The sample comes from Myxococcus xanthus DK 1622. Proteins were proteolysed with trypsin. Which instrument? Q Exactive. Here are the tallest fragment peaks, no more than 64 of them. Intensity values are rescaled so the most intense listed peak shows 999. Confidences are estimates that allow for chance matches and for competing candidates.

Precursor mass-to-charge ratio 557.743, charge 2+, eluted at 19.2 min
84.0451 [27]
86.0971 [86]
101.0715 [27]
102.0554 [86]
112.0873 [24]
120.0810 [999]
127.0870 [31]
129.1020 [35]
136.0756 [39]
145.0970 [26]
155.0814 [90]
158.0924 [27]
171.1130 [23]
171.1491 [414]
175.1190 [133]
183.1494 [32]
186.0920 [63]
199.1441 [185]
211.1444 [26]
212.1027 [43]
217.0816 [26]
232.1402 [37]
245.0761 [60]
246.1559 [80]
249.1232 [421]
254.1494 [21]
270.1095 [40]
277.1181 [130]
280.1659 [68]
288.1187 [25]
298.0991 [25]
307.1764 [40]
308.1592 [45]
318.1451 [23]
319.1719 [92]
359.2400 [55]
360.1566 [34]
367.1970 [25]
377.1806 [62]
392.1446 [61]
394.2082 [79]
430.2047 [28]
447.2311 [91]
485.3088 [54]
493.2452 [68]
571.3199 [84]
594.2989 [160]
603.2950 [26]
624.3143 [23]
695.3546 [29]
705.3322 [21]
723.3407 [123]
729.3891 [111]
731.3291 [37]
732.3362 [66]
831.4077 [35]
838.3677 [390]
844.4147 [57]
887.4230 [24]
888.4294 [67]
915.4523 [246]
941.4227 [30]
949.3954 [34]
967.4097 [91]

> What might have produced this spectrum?
FEDEFQSGR
Est. probability: 99%
Close rivals: nothing close

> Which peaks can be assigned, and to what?
y(1) at 175.12 | y(2) at 232.14 | y(3) at 319.17 | y(4) at 447.23 | y(5) at 594.30 | y(6) at 723.34 | y(7) at 838.37 | y(8) at 967.41 | b(2) at 277.12 | b(3) at 392.14 | y(1)-NH3 at 158.09 | y(4)-NH3 at 430.20 | y(6)-H2O at 705.33 | y(8)-H2O at 949.40 | a(2) at 249.12 | int ED-CO at 217.08 | int ED at 245.08 | imm. E-H2O at 84.05 | imm. Q at 101.07 | imm. E at 102.06 | imm. R-NH3 at 112.09 | imm. F at 120.08
Further peaks fit a co-eluting peptide: VVADGTPDALR, charge 2, m/z 557.30; its peaks: b(2) at 199.14 | y(3) at 359.24 | y(5) at 571.32 | y(7) at 729.39 | y(8) at 844.41 | y(9) at 915.45